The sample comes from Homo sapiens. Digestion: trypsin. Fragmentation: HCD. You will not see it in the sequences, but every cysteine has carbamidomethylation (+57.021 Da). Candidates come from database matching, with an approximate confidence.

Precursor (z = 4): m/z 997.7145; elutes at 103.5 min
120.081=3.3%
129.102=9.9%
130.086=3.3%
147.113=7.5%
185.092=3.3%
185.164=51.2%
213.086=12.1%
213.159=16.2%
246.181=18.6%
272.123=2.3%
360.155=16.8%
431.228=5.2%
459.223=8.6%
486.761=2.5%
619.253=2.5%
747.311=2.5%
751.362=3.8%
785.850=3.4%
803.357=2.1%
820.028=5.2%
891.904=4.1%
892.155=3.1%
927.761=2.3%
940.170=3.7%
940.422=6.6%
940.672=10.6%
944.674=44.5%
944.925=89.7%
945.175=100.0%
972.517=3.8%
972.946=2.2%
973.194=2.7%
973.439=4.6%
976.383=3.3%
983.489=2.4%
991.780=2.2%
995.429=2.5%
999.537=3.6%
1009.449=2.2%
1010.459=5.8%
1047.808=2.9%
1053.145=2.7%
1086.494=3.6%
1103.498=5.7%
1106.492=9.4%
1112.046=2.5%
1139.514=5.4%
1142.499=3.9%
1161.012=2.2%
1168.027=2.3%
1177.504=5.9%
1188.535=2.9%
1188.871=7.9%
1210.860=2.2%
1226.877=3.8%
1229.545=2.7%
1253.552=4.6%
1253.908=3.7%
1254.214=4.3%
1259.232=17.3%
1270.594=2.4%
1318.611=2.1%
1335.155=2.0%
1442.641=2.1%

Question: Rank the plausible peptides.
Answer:
* VIPDFVCQGGDITKHDGTGGQSIYGDKFEDENFDVK | very high, 99%

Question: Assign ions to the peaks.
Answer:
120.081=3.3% Imm-F
129.102=9.9% y(1)-H2O
130.086=3.3% y(1)-NH3
147.113=7.5% y(1)
185.092=3.3% ?
185.164=51.2% a(2)
213.086=12.1% ?
213.159=16.2% b(2)
246.181=18.6% y(2)
272.123=2.3% ?
360.155=16.8% internal PDF
431.228=5.2% ?
459.223=8.6% internal PDFV
486.761=2.5% ?
619.253=2.5% internal PDFVC
747.311=2.5% internal PDFVCQ
751.362=3.8% y(6)
785.850=3.4% ?
803.357=2.1% y(13)++
820.028=5.2% y(22)+++
891.904=4.1% ?
892.155=3.1% ?
927.761=2.3% ?
940.170=3.7% ?
940.422=6.6% ?
940.672=10.6% ?
944.674=44.5% y(34)++++
944.925=89.7% y(34)++++ 13C
945.175=100.0% y(34)++++ 13C2
972.517=3.8% ?
972.946=2.2% y(35)++++
973.194=2.7% y(35)++++ 13C
973.439=4.6% y(35)++++ 13C2
976.383=3.3% ?
983.489=2.4% ?
991.780=2.2% ?
995.429=2.5% y(8)
999.537=3.6% ?
1009.449=2.2% ?
1010.459=5.8% y(28)+++
1047.808=2.9% ?
1053.145=2.7% y(29)+++
1086.494=3.6% ?
1103.498=5.7% y(20)++
1106.492=9.4% y(30)+++
1112.046=2.5% ?
1139.514=5.4% y(31)+++
1142.499=3.9% y(9)
1161.012=2.2% y(21)++
1168.027=2.3% ?
1177.504=5.9% ?
1188.535=2.9% b(11)
1188.871=7.9% ?
1210.860=2.2% ?
1226.877=3.8% y(33)+++
1229.545=2.7% y(22)++
1253.552=4.6% ?
1253.908=3.7% ?
1254.214=4.3% ?
1259.232=17.3% y(34)+++
1270.594=2.4% y(10)
1318.611=2.1% ?
1335.155=2.0% ?
1442.641=2.1% y(12)